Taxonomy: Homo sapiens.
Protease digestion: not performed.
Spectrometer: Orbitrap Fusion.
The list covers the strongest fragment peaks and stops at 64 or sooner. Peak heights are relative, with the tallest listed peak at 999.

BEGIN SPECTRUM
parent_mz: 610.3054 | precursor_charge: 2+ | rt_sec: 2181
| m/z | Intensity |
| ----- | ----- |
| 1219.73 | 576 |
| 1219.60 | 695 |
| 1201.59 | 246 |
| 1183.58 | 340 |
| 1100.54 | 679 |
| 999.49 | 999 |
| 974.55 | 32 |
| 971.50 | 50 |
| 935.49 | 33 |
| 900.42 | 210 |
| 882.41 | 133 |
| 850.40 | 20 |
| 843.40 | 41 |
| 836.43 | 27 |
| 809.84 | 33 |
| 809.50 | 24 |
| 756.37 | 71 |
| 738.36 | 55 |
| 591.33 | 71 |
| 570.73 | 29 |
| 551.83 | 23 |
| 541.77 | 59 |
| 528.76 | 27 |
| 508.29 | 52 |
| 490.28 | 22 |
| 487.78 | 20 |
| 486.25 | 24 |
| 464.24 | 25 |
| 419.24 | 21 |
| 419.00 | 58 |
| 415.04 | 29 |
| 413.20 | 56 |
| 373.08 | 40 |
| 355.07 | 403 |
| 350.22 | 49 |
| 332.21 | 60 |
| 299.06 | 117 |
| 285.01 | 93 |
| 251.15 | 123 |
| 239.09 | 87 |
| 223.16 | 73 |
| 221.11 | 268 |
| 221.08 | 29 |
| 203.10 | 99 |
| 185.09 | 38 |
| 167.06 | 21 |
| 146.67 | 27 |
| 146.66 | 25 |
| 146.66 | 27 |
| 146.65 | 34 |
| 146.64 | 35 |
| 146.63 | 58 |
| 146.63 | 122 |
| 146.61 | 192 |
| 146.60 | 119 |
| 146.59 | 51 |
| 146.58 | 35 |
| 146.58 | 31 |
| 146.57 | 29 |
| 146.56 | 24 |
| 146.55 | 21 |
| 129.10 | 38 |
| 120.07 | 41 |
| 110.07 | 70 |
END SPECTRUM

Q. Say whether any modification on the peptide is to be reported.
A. Yes. Reportable: oxidation on M7.

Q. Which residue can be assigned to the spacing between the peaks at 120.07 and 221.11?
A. A gap of 101.04 fits threonine (T), residue mass 101.05.

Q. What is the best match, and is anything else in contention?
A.
1. HLVSATM(+15.99)SGVTT: 0.99

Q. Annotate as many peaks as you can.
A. 999.49 is b10 | 1219.60 is precursor | 1100.54 is b11 | 221.11 is y2 | 900.42 is b9 | 882.41 is b9-H2O | 251.15 is b2 | 203.10 is y2-H2O | 223.16 is a2 | 591.33 is b6-H2O | 756.37 is b7 | 110.07 is H immonium | 332.21 is b3-H2O | 541.77 is b11-H2O 2+ | 413.20 is b8-H2O 2+ | 738.36 is b7-H2O | 508.29 is b5 | 971.50 is a10 | 350.22 is b3 | 843.40 is b8 | 120.07 is y1 | 935.49 is b10-CH4SO | 836.43 is b9-CH4SO | 464.24 is y5 | 490.28 is b5-H2O | 419.24 is b4-H2O

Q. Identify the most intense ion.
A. Peak m/z 999.49 -> b10: the first 10 residues (HLVSATMSGV), charge 1+.